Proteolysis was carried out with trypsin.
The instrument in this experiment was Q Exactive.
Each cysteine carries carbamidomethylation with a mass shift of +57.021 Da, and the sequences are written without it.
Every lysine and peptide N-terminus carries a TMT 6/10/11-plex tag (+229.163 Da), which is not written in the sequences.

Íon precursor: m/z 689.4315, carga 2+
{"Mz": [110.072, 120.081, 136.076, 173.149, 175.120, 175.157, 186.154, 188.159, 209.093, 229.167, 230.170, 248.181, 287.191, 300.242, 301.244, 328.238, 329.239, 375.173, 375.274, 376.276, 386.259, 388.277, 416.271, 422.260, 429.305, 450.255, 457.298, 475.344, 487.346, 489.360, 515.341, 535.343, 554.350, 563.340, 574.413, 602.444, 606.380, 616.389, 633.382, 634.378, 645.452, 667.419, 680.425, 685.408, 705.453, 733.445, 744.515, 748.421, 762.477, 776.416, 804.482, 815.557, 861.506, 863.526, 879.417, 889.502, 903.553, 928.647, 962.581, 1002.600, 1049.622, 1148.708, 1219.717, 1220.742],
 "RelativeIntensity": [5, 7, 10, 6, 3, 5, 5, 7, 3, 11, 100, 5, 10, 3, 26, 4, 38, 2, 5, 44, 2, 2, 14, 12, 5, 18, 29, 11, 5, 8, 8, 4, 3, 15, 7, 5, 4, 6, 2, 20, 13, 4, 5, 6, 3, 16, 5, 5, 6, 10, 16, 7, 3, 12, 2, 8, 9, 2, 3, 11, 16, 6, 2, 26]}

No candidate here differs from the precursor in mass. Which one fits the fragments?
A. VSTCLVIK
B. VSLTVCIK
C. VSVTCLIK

Answer: C

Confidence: 99%
Matched peaks: 376.276: y1+, 489.360: y2+, 602.444: y3+, 762.477: y4+, 863.526: y5+, 1049.622: y7+, 329.239: b1+, 416.271: b2+, 515.341: b3+, 616.389: b4+, 776.416: b5+, 889.502: b6+, 301.244: a1+, 388.277: a2+, 487.346: a3+, 748.421: a5+, 861.506: a6+, 680.425: prec-H2O++, 375.173: internal-TCL, 230.170: intact tag
Probable co-eluting peptide: GYLAVAVVK, charge 2, m/z 689.45; its peaks: 450.255: b2+, 475.344: y2+, 563.340: b3+, 574.413: y3+, 634.378: b4+, 645.452: y4+, 733.445: b5+, 744.515: y5+, 804.482: b6+, 815.557: y6+, 903.553: b7+